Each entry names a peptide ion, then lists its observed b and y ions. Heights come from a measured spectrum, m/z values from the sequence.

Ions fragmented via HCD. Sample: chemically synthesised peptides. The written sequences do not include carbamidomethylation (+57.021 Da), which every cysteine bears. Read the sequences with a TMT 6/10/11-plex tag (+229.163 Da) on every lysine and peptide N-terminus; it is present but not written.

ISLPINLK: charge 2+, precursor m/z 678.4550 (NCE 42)
343.254	49	b_1
376.276	44	y_1
407.273	1	y_5²⁺
430.286	100	b_2
489.360	25	y_2
543.370	51	b_3
603.403	39	y_3
640.423	6	b_4
716.487	9	y_4
753.507	10	b_5
813.540	81	y_5
867.550	12	b_6
926.624	8	y_6
980.634	5	b_7
1013.656	18	y_7

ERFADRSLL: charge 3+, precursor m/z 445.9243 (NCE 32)
132.102	67	y_1
258.161	67	b_2²⁺
359.213	17	b_1
424.727	100	b_5²⁺
488.319	50	y_4
603.346	50	y_5
674.383	50	y_6
821.452	33	y_7

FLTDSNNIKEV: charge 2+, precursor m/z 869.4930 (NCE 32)
377.239	74	b_1
490.323	47	b_2
591.370	22	b_3
604.387	55	y_3
706.397	100	b_4
717.471	11	y_4
746.432	75	b_9²⁺
793.429	11	b_5
810.953	90	b_10²⁺
831.514	10	y_5
907.472	12	b_6
945.557	14	y_6
1021.515	26	b_7
1032.589	88	y_7
1134.599	25	b_8
1147.616	20	y_8
1248.663	31	y_9
1361.747	33	y_10